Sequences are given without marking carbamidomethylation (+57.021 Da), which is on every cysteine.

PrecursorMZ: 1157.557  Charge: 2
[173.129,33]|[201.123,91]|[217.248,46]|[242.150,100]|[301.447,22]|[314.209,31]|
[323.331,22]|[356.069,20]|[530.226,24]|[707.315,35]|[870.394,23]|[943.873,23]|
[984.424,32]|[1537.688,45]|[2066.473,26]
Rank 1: SILQFSTPDDLLNYSTNEEK (high)
Modifications: none
Molecular formula: C101H156N24O38
Calculated monoisotopic mass: 2313.1012 Da
Backbone bonds with an ion: 6 of 19
Source protein: Uncharacterized protein (H312_02789, A0A059EYM2)
Taxon: Anncaliia algerae
Neutral mass: 2313.099 Da
Assigned peaks: a2 = 173.129 | b2 = 201.123 | int LQ = 242.150 | b3 = 314.209 | y6 = 707.315 | y7 = 870.394 | y8 = 984.424 | y13 = 1537.688

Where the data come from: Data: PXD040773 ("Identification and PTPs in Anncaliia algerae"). The sample was obtained from Anncaliia algerae. Sample details: material: purified polar tubes from germinated spores; extract: sequential extract: 2.5% SDS, then 2.5% SDS with 100 mM DTT. Protease: trypsin. Setup: Q Exactive HF, HCD.